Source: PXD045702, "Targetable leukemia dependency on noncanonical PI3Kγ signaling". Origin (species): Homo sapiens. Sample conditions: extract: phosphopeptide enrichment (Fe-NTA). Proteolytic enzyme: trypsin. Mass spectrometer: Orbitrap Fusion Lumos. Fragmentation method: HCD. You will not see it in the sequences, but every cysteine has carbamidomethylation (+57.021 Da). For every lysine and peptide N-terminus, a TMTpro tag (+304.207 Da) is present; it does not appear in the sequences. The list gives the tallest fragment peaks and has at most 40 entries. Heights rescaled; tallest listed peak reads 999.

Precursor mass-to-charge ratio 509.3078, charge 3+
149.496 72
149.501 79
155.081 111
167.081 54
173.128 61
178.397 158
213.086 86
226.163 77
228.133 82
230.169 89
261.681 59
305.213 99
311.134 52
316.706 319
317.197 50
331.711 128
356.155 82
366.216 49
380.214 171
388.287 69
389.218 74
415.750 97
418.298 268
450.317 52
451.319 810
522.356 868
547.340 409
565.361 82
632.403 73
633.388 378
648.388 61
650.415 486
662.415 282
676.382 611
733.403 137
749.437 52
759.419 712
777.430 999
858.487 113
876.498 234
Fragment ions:
m/z 451.319: y1 +K
m/z 226.163: y1^2
m/z 522.356: y2 +A
m/z 261.681: y2^2
m/z 650.415: y3 +Q
m/z 418.298: b1 +L
m/z 547.340: b2 +E
m/z 676.382: b3 +E
m/z 777.430: b4 +T
m/z 876.498: b5 +V
m/z 632.403: y3-18
m/z 633.388: y3-17
m/z 317.197: y3-17^2
m/z 759.419: b4-18
m/z 858.487: b5-18
m/z 648.388: a3
m/z 749.437: a4
m/z 228.133: internal VQ
m/z 305.213: whole tag
Rank 1: LEETVQAK [confident, 99%]
Molecular formula: C55[13C]14H118N12[15N]4O21
Intensity explained: 74%
Bond coverage: 7 of 7
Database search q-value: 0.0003
Source protein: Coronin-1A (CORO1A, P31146)
Location: 454-461
Species: Homo sapiens
Measured neutral mass: 1524.902 Da
Stretches of unproven order: none